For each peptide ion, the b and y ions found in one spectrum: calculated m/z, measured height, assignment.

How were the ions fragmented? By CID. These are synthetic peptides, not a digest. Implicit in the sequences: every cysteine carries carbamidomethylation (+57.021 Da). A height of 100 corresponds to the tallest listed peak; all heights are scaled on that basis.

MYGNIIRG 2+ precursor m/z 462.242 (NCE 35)
232.140 10 y2
295.111 28 b2
345.224 28 y3
352.133 5 b3
396.722 5 y7^2+
424.726 14 b7^2+
458.309 2 y4
572.352 6 y5
579.260 8 b5
629.373 100 y6
692.344 3 b6
792.436 21 y7

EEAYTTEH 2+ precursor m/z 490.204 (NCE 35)
156.077 58 y1
244.111 4 y4^2+
259.092 19 b2
285.119 77 y2
330.130 8 b3
361.161 42 y6^2+
386.167 100 y3
425.682 35 y7^2+
650.278 73 y5
721.315 58 y6

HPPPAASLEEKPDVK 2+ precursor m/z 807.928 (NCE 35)
235.119 2 b2
246.181 2 y2
458.261 4 y4
586.356 4 y5
642.346 2 y12^2+
685.341 6 b13^2+
690.872 20 y13^2+
715.398 2 y6
734.875 4 b14^2+
739.398 100 y14^2+
1029.500 3 b10
1157.595 3 b11
1283.684 7 y12
1369.675 2 b13
1380.737 10 y13
1477.790 1 y14

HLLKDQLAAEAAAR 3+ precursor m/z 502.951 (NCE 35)
175.119 5 y1
246.156 4 y2
251.150 38 b2
294.659 2 y6^2+
304.182 13 b5^2+
317.193 14 y3
330.177 1 y7^2+
364.234 15 b3
368.211 4 b6^2+
386.719 3 y8^2+
388.230 43 y4
424.753 28 b7^2+
450.749 2 y9^2+
460.272 28 b8^2+
492.329 8 b4
495.790 4 b9^2+
517.273 47 y5
560.311 16 b10^2+
572.309 13 y11^2+
588.310 98 y6
595.830 11 b11^2+
607.356 9 b5
628.852 100 y12^2+
631.349 6 b12^2+
659.347 86 y7
666.867 2 b13^2+
685.394 50 y13^2+
735.415 4 b6
772.431 13 y8
848.499 3 b7
900.490 2 y9
919.536 2 b8
1015.517 5 y10

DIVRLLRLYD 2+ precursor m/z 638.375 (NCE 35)
229.118 3 b2
297.108 3 y2
340.192 2 y5^2+
355.732 2 b6^2+
396.734 4 y6^2+
410.192 1 y3
433.782 14 b7^2+
474.785 2 y7^2+
484.288 3 b4
490.324 7 b8^2+
524.319 8 y8^2+
566.293 7 y4
571.856 48 b9^2+
580.861 100 y9^2+
597.372 5 b5
679.377 4 y5
710.456 4 b6
792.461 6 y6
866.557 1 b7
979.641 2 b8

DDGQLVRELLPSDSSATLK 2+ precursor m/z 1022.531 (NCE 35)
361.245 2 y3
432.282 2 y4
519.314 2 y5
606.346 22 y6
628.294 8 b6
708.888 1 y13^2+
721.373 2 y7
758.422 1 y14^2+
784.395 3 b7
808.405 2 y8
814.965 2 y15^2+
878.994 1 y16^2+
892.937 2 b17^2+
905.457 57 y9
907.505 100 y17^2+
913.437 8 b8
949.479 2 b18^2+
965.018 25 y18^2+
1026.521 5 b9
1131.626 4 y11
1139.605 92 b10
1236.658 2 b11
1260.668 2 y12
1323.690 4 b12
1416.769 2 y13
1438.717 29 b13
1525.749 2 b14
1612.781 2 b15
1683.818 4 b16
1784.866 4 b17
1897.950 3 b18

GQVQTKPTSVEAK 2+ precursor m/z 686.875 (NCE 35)
218.150 11 y2
285.156 9 b3
347.193 4 y3
413.214 2 b4
446.261 2 y4
514.262 13 b5
533.293 4 y5
544.801 8 y10^2+
578.304 3 b11^2+
594.335 63 y11^2+
634.341 2 y6
642.357 10 b6
658.364 4 y12^2+
731.393 100 y7
840.457 2 b8
859.488 27 y8
927.489 2 b9
960.536 46 y9
1026.558 10 b10
1088.595 18 y10
1155.600 35 b11
1187.663 8 y11
1226.638 10 b12

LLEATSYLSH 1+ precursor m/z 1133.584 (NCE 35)
356.218 13 b3
427.255 8 b4
519.256 47 y4
528.303 20 b5
606.288 49 y5
615.335 11 b6
707.336 39 y6
778.398 100 b7
891.482 40 b8
907.416 32 y8
978.514 33 b9
1020.500 5 y9

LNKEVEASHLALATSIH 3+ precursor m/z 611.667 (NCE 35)
228.134 10 b2
229.124 2 y4^2+
243.140 3 b4^2+
269.161 3 y2
321.184 4 y6^2+
356.229 12 b3
356.703 4 y7^2+
413.245 3 y8^2+
436.230 1 b8^2+
457.241 23 y4
481.775 15 y9^2+
485.272 18 b4
504.759 35 b9^2+
525.291 8 y10^2+
528.278 37 y5
560.809 78 y11^2+
584.340 12 b5
596.820 44 b11^2+
625.330 20 y12^2+
641.362 46 y6
653.362 24 b12^2+
674.865 63 y13^2+
688.880 32 b13^2+
712.399 84 y7
713.383 40 b6
739.386 100 y14^2+
782.920 14 b15^2+
784.420 5 b7
803.433 79 y15^2+
825.483 39 y8
839.462 27 b16^2+
860.455 9 y16^2+
871.452 9 b8
962.542 2 y9
1008.511 6 b9
1049.574 2 y10
1120.611 1 y11
1121.595 2 b10
1192.632 3 b11
1305.716 2 b12

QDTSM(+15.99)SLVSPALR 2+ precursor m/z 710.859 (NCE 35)
244.093 2 b2
345.140 2 b3
456.293 41 y4
538.792 1 y10^2+
543.325 100 y5
579.208 3 b5
589.316 3 y11^2+
642.393 36 y6
646.829 2 y12^2+
666.240 3 b6
755.477 9 y7
779.324 7 b7
842.509 19 y8
878.392 24 b8
965.424 12 b9
989.545 4 y9
1076.577 5 y10
1177.625 6 y11
1246.598 3 b12

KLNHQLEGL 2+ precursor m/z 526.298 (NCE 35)
189.123 5 y2
242.186 3 b2
311.177 3 b5^2+
318.166 3 y3
356.229 3 b3
367.719 13 b6^2+
405.709 2 y7^2+
431.250 8 y4
432.240 100 b7^2+
460.751 56 b8^2+
462.251 5 y8^2+
493.288 29 b4
559.309 11 y5
621.347 19 b5
696.367 25 y6
734.431 28 b6
810.410 8 y7
863.473 13 b7
920.495 3 b8
923.495 5 y8

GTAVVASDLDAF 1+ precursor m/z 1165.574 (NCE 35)
428.250 3 b5
499.287 5 b6
586.320 4 b7
667.293 4 y6
701.346 8 b8
738.330 10 y7
814.430 26 b9
837.399 9 y8
929.457 43 b10
936.467 3 y9
1000.495 100 b11
1007.504 1 y10

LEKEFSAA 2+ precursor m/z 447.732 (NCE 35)
161.092 8 y2
243.134 40 b2
248.124 5 y3
324.174 1 b5^2+
367.690 2 b6^2+
371.229 7 b3
395.193 3 y4
403.208 51 b7^2+
500.271 5 b4
524.235 3 y5
647.340 13 b5
652.330 100 y6
734.372 16 b6
781.373 15 y7
805.409 17 b7

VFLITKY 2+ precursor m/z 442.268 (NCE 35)
182.081 26 y1
247.144 48 b2
310.176 3 y2
319.200 4 y5^2+
351.731 11 b6^2+
360.228 21 b3
392.734 2 y6^2+
411.224 18 y3
473.312 11 b4
524.308 31 y4
574.360 7 b5
637.392 100 y5
702.455 37 b6
784.460 5 y6